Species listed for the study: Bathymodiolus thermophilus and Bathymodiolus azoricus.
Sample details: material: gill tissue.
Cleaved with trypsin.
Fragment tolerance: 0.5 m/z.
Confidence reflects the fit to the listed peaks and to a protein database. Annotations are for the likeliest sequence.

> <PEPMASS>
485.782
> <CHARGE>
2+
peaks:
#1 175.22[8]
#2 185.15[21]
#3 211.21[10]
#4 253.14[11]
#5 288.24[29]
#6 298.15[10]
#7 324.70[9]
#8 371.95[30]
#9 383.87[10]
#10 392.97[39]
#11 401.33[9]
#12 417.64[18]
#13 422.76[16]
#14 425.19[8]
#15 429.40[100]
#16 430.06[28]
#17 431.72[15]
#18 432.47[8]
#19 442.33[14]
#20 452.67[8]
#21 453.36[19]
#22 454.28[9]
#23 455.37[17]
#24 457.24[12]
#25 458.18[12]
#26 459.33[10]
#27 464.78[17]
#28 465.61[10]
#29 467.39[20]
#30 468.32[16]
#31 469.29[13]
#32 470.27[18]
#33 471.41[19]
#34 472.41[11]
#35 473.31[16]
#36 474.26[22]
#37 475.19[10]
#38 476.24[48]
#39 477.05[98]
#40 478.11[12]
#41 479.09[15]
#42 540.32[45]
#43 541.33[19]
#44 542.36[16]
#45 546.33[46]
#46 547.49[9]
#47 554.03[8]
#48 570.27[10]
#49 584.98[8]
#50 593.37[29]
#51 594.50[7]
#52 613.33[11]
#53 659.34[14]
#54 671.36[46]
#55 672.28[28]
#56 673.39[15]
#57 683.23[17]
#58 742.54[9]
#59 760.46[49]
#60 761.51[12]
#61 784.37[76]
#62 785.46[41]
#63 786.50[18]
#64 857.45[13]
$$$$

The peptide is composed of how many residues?
It has 8 residues.

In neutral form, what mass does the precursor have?
969.549 Da = 2 × (m/z − 1.00728).

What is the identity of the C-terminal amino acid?
That is arginine (R).

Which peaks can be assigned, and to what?
| m/z | ion |
|---|---|
| 175.22 | y1+ +R |
| 288.24 | y2+ +L |
| 546.33 | y4+ +EE |
| 659.34 | y5+ +I |
| 760.46 | y6+ +T |
| 857.45 | y7+ +P |
| 429.40 | y7++ |
| 211.21 | b2+ +LP |
| 425.19 | b4+ +TI |
| 683.23 | b6+ +EE |
| 477.05 | precursor-H2O++ |
| 547.49 | y4+ iso1 |
| 761.51 | y6+ iso1 |

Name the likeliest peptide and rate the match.
LPTIEELR
Chance of being right: 99%
Other contenders: nothing close

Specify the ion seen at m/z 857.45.
m/z 857.45: y7+, the last 7 residues (PTIEELR), charge 1+.

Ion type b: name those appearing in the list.
b2, b4 and b6.

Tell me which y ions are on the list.
y1, y2, y4, y5, y6 and y7.

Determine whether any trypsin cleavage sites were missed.
Zero.